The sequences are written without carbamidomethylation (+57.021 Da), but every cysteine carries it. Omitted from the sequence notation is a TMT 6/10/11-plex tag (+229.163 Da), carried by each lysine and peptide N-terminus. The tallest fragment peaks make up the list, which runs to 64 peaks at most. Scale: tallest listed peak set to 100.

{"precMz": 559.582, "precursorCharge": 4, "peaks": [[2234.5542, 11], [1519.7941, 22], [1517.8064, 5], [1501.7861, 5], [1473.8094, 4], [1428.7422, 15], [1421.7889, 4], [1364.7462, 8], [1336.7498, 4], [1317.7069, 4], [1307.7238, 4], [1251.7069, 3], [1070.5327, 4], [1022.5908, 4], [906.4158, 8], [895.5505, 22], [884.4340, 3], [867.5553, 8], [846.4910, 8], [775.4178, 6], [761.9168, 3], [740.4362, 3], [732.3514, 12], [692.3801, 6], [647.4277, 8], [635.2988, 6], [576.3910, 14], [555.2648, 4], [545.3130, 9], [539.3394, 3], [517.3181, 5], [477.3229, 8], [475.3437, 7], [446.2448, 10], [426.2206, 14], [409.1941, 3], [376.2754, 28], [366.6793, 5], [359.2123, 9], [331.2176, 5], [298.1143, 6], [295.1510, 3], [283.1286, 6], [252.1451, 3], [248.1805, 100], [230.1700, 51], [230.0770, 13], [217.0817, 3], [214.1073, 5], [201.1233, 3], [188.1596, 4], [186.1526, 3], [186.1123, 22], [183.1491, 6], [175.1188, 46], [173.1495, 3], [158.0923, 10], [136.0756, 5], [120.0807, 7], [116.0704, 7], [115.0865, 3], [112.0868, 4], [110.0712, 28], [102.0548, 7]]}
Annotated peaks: 376.2754: y1, 475.3437: y2, 576.3910: y3, 895.5505: b4, 867.5553: a4, 102.0548: immonium E, 110.0712: immonium H, 230.1700: tag ion
Peptide call: NGHKPPGSSEPITVK (prob. 0.85)
Molecular formula: C91[13C]12H170N23[15N]3O28; Theoretical neutral mass: 2234.2992 Da; Share of listed intensity explained: 25%; Backbone bonds with an ion: 4 of 14; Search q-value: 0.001; Protein's organism: Homo sapiens; Precursor neutral mass: 2234.299 Da

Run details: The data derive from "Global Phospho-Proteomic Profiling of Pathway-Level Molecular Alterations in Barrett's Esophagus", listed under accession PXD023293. Material from Homo sapiens was analysed. Sample conditions: material: esophageal biopsy; multiplexed: Barrett's esophagus, paired adjacent normal and non-Barrett's control biopsies. Peptides were produced with trypsin as the protease. Acquisition instrument: Q Exactive HF-X. Multiply charged fragments may be listed at their singly charged m/z, since the data were charge-deconvoluted.